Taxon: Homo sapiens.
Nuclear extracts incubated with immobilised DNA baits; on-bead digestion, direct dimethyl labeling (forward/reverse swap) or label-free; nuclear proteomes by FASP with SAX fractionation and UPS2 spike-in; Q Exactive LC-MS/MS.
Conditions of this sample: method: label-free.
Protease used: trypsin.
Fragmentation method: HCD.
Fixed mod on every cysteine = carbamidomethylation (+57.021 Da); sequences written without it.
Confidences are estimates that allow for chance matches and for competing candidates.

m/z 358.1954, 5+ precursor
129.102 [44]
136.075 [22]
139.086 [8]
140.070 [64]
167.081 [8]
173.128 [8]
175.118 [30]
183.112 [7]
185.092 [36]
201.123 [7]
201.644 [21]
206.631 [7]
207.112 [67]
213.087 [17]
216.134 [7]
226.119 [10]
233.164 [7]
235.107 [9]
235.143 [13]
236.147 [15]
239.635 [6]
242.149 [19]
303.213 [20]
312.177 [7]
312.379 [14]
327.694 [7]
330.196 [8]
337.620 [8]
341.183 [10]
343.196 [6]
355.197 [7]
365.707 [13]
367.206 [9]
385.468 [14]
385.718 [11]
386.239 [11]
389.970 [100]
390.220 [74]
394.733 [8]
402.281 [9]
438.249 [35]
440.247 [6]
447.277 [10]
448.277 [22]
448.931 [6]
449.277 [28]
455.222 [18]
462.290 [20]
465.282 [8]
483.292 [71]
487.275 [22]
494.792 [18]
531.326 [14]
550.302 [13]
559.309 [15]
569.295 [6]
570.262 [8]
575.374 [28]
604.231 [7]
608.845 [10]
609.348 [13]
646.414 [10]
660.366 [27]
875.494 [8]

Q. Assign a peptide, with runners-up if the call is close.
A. {"ETPDKVELSKEEVKR": "99%"}

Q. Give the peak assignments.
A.
m/z 438.25: y7^2
m/z 175.12: y1
m/z 660.37: y5
m/z 487.28: y12^3
m/z 201.64: y3^2
m/z 303.21: y2
m/z 494.79: y8^2
m/z 213.09: b2-18
m/z 559.31: y9^2
m/z 531.33: y4
m/z 550.30: y9-18^2
m/z 609.35: y10^2+i
m/z 341.18: internal PDK
m/z 608.85: y10^2
m/z 402.28: y3
m/z 875.49: y7
m/z 394.73: y6^2
m/z 330.20: y8^3
m/z 312.18: y13^5
m/z 440.25: internal PDKV
m/z 569.30: internal PDKVE
m/z 343.20: internal DKV
m/z 448.93: y11^3